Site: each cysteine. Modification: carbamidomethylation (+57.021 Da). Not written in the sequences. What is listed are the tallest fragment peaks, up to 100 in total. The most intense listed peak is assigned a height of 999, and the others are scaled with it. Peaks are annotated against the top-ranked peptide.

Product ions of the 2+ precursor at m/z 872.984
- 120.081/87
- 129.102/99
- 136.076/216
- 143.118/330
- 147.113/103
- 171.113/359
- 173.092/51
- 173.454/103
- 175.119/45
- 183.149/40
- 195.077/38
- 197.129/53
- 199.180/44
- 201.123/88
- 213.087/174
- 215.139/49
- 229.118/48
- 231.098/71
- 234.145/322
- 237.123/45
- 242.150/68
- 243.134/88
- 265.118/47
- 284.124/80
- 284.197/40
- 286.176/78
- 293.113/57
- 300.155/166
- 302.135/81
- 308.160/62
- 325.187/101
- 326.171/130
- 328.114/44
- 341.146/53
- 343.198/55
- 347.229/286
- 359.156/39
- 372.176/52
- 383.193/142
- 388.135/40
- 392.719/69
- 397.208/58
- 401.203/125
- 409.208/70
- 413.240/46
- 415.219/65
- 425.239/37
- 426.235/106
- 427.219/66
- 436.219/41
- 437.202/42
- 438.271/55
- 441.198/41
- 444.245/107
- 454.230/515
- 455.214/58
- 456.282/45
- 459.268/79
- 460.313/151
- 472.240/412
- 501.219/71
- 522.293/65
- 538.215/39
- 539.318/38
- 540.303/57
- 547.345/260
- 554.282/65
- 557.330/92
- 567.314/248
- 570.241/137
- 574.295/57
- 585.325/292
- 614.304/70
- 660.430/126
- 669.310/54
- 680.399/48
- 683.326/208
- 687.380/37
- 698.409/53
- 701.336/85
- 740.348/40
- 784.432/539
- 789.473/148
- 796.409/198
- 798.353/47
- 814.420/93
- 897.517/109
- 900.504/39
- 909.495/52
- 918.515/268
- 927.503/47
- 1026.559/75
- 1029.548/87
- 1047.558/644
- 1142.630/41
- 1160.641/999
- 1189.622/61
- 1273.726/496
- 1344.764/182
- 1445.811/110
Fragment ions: y1 at 147.113, y2 at 234.145, y3 at 347.229, y4 at 460.313, y5 at 547.345, y6 at 660.430, y7 at 789.473, y8 at 918.515, y9 at 1047.558, y10 at 1160.641, y11 at 1273.726, y12 at 1344.764, y13 at 1445.811, b2 at 171.113, b3 at 300.155, b4 at 401.203, b5 at 472.240, b6 at 585.325, b7 at 698.409, y1-H2O at 129.102, y8-H2O at 900.504, y9-H2O at 1029.548, y10-H2O at 1142.630, b4-H2O at 383.193, b5-H2O at 454.230, b6-H2O at 567.314, b7-H2O at 680.399, a2 at 143.118, a5 at 444.245, a6 at 557.330, internal TA at 173.092, internal LS at 201.123, internal ET-H2O at 213.087, internal LE-CO at 215.139, internal ET at 231.098, internal LE at 243.134, internal ETA-H2O at 284.124, internal TAI at 286.176, internal ETA at 302.135, internal IEE at 372.176, internal EEE at 388.135, internal LETA at 415.219, internal IEEE at 501.219
Call: GLETAIIEEELSIISK (0.99)
Share of listed intensity explained: 65%
Backbone bonds with an ion: 14 of 15
From protein: FeS oxidoreductase (SMUL_2100, A0AA86AM59)
Position in protein: 154-169
Species: Sulfurospirillum multivorans
Precursor neutral mass: 1743.953 Da
Order not shown by the fragments: G1-L2
Probably co-isolated: EVDPDIEIGDELTYELPLDNLGR, charge 3, m/z 872.43; its peaks: y1 at 175.119, b2 at 229.118, b4 at 441.198, y4 at 459.268, y5 at 574.295, b6 at 669.310, y6 at 687.380, y7 at 784.432, b7 at 798.353, y8 at 897.517, y9 at 1026.559, y10 at 1189.622

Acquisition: Species listed for the study: Sulfurospirillum multivorans and Sulfurospirillum cavolei NBRC 109482. Recorded for this sample: material: cells; extract: crude extract, short SDS gel cleanup. The digesting enzyme was trypsin. Spectra were acquired by HCD fragmentation; the instrument was Orbitrap Fusion.